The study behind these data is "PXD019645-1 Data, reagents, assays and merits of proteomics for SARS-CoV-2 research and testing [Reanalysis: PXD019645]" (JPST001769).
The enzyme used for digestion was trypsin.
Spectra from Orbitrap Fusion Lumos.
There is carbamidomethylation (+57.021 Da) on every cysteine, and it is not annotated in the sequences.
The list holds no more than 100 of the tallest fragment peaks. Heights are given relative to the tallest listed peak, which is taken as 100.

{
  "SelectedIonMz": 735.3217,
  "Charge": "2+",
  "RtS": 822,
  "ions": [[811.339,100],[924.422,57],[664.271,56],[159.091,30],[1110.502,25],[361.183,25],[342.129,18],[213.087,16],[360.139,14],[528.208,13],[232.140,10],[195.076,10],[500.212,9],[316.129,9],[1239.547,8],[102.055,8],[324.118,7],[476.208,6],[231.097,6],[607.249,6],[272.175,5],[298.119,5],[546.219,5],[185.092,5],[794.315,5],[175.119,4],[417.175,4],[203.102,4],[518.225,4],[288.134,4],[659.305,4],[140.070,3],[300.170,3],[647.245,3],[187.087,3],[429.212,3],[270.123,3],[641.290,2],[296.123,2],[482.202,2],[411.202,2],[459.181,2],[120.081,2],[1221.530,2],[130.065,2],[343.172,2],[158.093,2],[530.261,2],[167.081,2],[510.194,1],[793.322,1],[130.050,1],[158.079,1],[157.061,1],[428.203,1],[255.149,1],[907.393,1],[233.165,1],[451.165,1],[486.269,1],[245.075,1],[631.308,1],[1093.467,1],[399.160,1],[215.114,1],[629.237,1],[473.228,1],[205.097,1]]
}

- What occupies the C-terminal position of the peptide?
  R, arginine.

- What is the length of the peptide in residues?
  Number of residues: 12.

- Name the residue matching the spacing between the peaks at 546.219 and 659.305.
  The interval measures 113.086 and matches leucine or isoleucine (L/I), residue mass 113.084.

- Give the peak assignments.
  - 811.339: y7+
- 924.422: y8+
- 664.271: y6+
- 159.091: imm(W)
- 1110.502: y9+
- 361.183: y3+
- 342.129: b3-H2O+
- 213.087: b2-H2O+
- 360.139: b3+
- 528.208: b4-H2O+
- 232.140: y2+
- 316.129: internal-EW
- 1239.547: y10+
- 102.055: a1+
- 476.208: y4+
- 231.097: b2+
- 607.249: y5+
- 272.175: internal-WL-CO
- 298.119: internal-EW-H2O
- 546.219: b4+
- 794.315: y7-NH3+
- 175.119: y1+
- 417.175: internal-TEW
- 203.102: a2+
- 518.225: a4+
- 288.134: internal-EW-CO
- 659.305: b5+
- 300.170: internal-WL
- 647.245: y6-NH3+
- 429.212: internal-EWL
- 641.290: b5-H2O+
- 411.202: internal-EWL-H2O
- 459.181: y4-NH3+
- 120.081: imm(F)
- 1221.530: y10-H2O+
- 343.172: y3-H2O+
- 158.093: y1-NH3+
- 530.261: internal-TEWL
- 793.322: y7-H2O+
- 907.393: y8-NH3+
- 451.165: internal-FGMD
- 245.075: internal-DE
- 631.308: a5+
- 1093.467: y9-NH3+
- 215.114: y2-NH3+
- 205.097: internal-FG

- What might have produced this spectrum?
  ETEWLFGMDEGR (firm, 99%)

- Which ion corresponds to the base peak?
  At m/z 811.339 the ion is y7+, which denotes the last 7 residues (FGMDEGR), charge 1+.